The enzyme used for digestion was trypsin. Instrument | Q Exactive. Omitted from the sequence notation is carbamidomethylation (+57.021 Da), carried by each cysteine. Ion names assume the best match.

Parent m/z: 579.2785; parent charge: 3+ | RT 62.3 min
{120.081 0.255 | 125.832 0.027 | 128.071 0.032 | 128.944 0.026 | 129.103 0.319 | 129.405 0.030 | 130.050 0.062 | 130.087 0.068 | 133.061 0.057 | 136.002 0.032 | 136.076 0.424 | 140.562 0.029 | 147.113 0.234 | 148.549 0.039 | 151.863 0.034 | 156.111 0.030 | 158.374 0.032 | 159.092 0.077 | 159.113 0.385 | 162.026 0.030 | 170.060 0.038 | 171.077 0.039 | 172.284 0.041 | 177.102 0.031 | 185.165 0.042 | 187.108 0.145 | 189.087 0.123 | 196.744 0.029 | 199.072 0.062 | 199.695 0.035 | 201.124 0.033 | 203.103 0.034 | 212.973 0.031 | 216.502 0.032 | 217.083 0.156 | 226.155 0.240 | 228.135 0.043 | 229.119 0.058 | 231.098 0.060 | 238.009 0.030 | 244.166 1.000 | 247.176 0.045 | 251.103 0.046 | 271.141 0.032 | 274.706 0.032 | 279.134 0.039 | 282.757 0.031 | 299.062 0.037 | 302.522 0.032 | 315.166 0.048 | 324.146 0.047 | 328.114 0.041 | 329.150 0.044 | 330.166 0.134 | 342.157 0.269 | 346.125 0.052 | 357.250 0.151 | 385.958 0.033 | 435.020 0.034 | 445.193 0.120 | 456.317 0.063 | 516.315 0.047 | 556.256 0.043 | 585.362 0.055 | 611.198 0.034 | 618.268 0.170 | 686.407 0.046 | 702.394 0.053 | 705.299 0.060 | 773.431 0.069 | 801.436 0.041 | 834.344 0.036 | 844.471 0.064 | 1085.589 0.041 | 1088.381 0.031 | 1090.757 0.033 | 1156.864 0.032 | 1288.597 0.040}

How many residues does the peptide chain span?
Its length is 15 residues.

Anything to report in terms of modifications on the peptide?
None to report.

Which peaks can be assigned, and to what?
y1 +K	147.113
y2 +P	244.166
y3 +I	357.250
y4 +V	456.317
y5 +E	585.362
y6 +T	686.407
y7 +D	801.436
b3 +GFH	342.157
b5 +FE	618.268
b6 +S	705.299
b7 +E	834.344
y1-H2O	129.103
y1-NH3	130.087
y2-H2O	226.155
b3-H2O	324.146
a2	177.102
ESE-H2O internal	328.114
TEV internal	330.166
ESE internal	346.125
DTEV internal	445.193
F immonium	120.081

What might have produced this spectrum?
GFHFESETDTEVIPK
Conf.: 0.99

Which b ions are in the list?
b3, b5, b6 and b7.

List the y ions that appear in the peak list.
y1, y2, y3, y4, y5, y6 and y7.

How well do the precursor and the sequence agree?
The deviation from the calculated m/z of 579.2773 is +2.1 ppm.

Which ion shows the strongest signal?
The signal at m/z 244.166 corresponds to y2, namely the last 2 residues (PK), charge 1+.